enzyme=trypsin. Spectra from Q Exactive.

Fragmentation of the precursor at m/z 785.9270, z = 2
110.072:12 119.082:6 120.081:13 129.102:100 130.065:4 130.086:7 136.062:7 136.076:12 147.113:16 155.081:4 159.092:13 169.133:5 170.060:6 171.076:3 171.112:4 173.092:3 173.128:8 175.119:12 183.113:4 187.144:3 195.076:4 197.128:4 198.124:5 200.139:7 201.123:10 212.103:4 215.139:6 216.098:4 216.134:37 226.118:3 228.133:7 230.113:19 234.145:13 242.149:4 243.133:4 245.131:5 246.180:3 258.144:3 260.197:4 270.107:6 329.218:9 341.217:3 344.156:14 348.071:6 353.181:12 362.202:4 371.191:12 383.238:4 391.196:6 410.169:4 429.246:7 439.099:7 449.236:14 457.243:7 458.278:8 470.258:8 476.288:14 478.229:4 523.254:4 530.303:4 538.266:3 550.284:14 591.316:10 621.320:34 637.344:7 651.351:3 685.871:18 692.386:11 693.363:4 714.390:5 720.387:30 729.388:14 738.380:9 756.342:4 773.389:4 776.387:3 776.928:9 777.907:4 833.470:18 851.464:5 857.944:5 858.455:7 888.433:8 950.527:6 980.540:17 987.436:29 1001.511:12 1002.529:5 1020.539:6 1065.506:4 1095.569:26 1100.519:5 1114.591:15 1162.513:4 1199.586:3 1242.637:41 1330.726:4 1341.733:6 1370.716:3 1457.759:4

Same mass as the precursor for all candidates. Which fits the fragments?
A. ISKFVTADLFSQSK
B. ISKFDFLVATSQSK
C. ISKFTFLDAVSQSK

Answer: B
Compare the matched b and y ions: 13 for A, 22 for B and 13 for C.

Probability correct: 0.99
Interpreted peaks:
120.081: immonium F
129.102: y(1)-18
130.086: y(1)-17
147.113: y(1)
155.081: int. AT-18
171.112: int. VA
173.092: int. AT
173.128: a(2)
183.113: b(2)-18
201.123: b(2)
216.098: int. SQ
216.134: y(2)-18
234.145: y(2)
329.218: b(3)
362.202: y(3)
391.196: int. KFD
410.169: int. FDF
449.236: y(4)
458.278: b(4)-18
476.288: b(4)
478.229: int. SKFD
523.254: int. FDFL
538.266: int. KFDF
550.284: y(5)
591.316: b(5)
621.320: y(6)
685.871: y(12)^2
720.387: y(7)
729.388: y(13)^2
738.380: b(6)
776.928: p-18^2
833.470: y(8)
851.464: b(7)
950.527: b(8)
980.540: y(9)
1095.569: y(10)
1242.637: y(11)
1370.716: y(12)
1457.759: y(13)